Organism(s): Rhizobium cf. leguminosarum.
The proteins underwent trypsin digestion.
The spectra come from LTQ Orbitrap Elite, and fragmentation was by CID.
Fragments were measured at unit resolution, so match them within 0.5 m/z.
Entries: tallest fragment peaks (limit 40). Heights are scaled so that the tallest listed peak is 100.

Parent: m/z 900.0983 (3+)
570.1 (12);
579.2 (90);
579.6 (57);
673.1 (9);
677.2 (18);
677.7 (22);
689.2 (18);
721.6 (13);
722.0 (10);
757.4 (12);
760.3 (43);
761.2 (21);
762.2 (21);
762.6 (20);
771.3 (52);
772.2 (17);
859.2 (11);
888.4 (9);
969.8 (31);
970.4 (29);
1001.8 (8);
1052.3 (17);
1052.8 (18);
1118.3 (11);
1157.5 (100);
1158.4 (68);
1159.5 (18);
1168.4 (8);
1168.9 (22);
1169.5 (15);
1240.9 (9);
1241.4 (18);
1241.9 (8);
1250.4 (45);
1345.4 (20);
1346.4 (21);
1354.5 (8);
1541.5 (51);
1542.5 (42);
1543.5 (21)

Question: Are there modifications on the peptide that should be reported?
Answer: No modification to report.

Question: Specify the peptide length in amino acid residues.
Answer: 24 amino acid residues.

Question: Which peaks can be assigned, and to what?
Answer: 570.1 y_5-H2O, 579.2 y_11++, 673.1 b_11++, 677.7 y_13++, 689.2 y_6, 721.6 b_12++, 760.3 y_7, 761.2 y_7 isotope, 771.3 b_13++, 969.8 b_17++, 1001.8 y_18++, 1052.8 y_19++, 1118.3 y_20++, 1157.5 y_11, 1158.4 y_11 isotope, 1168.9 y_21++, 1240.9 b_22++, 1250.4 y_22++, 1345.4 b_11, 1346.4 b_11 isotope, 1541.5 b_13, 1542.5 b_13 isotope

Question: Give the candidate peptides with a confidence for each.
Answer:
* AQYTMTFDHYSPVPSNVATEIQAK (99%)

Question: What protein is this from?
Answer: Elongation factor G (fusA, B5ZYT2, Rhizobium leguminosarum), residues 671 to 694; it is shared, with other genes numbering 1.